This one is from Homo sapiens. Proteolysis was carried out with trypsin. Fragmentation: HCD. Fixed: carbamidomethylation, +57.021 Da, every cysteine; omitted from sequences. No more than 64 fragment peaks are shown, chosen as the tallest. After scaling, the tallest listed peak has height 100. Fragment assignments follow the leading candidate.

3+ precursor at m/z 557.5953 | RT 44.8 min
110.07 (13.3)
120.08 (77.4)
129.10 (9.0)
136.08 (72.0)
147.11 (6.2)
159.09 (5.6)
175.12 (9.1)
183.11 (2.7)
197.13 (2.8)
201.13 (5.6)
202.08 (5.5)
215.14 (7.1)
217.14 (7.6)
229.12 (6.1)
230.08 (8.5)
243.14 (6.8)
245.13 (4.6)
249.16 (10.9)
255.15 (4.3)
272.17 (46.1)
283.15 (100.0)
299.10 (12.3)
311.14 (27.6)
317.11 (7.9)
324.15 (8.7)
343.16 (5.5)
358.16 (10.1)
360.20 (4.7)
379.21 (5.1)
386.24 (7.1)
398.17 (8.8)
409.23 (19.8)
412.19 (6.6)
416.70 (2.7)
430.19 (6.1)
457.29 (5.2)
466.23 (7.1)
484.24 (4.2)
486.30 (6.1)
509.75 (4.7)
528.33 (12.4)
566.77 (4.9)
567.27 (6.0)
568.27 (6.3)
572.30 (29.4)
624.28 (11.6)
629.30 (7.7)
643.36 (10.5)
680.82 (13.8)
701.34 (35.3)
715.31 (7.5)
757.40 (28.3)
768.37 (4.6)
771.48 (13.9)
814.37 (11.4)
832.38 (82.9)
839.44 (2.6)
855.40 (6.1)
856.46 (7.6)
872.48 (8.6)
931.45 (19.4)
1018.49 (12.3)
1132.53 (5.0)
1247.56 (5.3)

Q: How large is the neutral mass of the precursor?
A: Computed: 1669.764 Da. Method: (m/z − 1.00728) × 3.

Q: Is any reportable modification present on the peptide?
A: Yes. What should be reported: deamidation on N4.

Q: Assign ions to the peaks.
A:
y1 175.12
y2 272.17
y3 409.23
y4 572.30
y5 701.34
y6 832.38
y6 2+ 416.70
y7 931.45
y7 2+ 466.23
y8 1018.49
y8 2+ 509.75
y9 1132.53
y9 2+ 566.77
y10 1247.56
y10 2+ 624.28
y11 2+ 680.82
b2 311.14
y2-NH3 255.15
y6-H2O 814.37
a2 283.15
int. LN[Deamidated]-CO 201.13
int. NS 202.08
int. LN[Deamidated] 229.12
int. N[Deamidated]N 230.08
int. N[Deamidated]NS-H2O 299.10
int. N[Deamidated]NS 317.11
int. LN[Deamidated]N 343.16
int. LN[Deamidated]NS 430.19
imm H 110.07
imm F 120.08
imm Y 136.08
y9 2+ iso1 567.27

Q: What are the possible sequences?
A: {"FYLN[Deamidated]NSVMEYHPR": "95%"}